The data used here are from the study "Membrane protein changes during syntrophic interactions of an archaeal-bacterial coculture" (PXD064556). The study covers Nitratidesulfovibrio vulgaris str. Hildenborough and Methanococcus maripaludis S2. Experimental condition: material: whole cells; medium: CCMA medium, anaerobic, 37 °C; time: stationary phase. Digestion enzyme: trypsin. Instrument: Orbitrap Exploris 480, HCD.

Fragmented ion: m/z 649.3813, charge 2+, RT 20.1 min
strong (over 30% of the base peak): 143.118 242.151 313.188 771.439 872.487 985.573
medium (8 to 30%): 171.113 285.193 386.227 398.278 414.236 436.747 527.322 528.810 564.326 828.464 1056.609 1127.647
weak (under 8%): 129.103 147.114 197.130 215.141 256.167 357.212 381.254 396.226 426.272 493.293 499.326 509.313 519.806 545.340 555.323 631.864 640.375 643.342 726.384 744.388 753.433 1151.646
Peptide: GIAALTPERIEK - 99%
Formula: C57H100N16O18
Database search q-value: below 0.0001
Organism: Nitratidesulfovibrio vulgaris
Neutral mass: 1296.748 Da
Stretches of unproven order: G1-I2, P7-E8, R9-E11
Annotated peaks: 147.114 (y1); 545.340 (y4); 771.439 (y6); 386.227 (y6 2+); 872.487 (y7); 436.747 (y7 2+); 985.573 (y8); 493.293 (y8 2+); 1056.609 (y9); 528.810 (y9 2+); 1127.647 (y10); 564.326 (y10 2+); 171.113 (b2); 242.151 (b3); 313.188 (b4); 426.272 (b5); 527.322 (b6); 1151.646 (b11); 129.103 (y1-H2O); 753.433 (y6-H2O); 519.806 (y9-H2O 2+); 555.323 (y10-H2O 2+); 509.313 (b6-H2O); 143.118 (a2); 285.193 (a4); 398.278 (a5); 499.326 (a6); 640.375 (precursor-H2O 2+); 197.130 (LT-H2O internal); 215.141 (LT internal); 256.167 (IAA internal); 357.212 (AALT internal)